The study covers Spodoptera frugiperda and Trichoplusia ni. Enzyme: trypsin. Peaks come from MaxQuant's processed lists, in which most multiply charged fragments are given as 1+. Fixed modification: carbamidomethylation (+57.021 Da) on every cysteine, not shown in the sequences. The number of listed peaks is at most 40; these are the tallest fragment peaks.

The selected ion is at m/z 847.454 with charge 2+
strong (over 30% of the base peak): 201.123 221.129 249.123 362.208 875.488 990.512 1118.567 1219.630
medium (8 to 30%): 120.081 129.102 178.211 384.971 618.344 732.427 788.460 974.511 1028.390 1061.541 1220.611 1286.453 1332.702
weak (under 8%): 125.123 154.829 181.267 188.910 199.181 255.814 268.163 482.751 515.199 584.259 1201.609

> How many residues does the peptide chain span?
17 residues.

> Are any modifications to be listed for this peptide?
Yes, the following: deamidation on N8.

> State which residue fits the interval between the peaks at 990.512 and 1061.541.
Observed 71.029, residue mass 71.037, matched to alanine (A).

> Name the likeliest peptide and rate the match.
TFLITGAN[Deamidated]SGIGLETAK
Match probability: 99%

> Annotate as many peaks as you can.
618.344 y6, 788.460 y8, 875.488 y9, 990.512 y10, 1061.541 y11, 1118.567 y12, 1219.630 y13, 1332.702 y14, 249.123 b2, 362.208 b3, 129.102 y1-H2O, 201.123 y2-NH3, 1201.609 y13-H2O, 221.129 a2, 120.081 Imm-F

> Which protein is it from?
Retinol dehydrogenase 14-like (LOC113494533, A0A7E5VK97, Trichoplusia ni), residues 43 to 59.

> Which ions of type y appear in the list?
y6, y8, y9, y10, y11, y12, y13 and y14.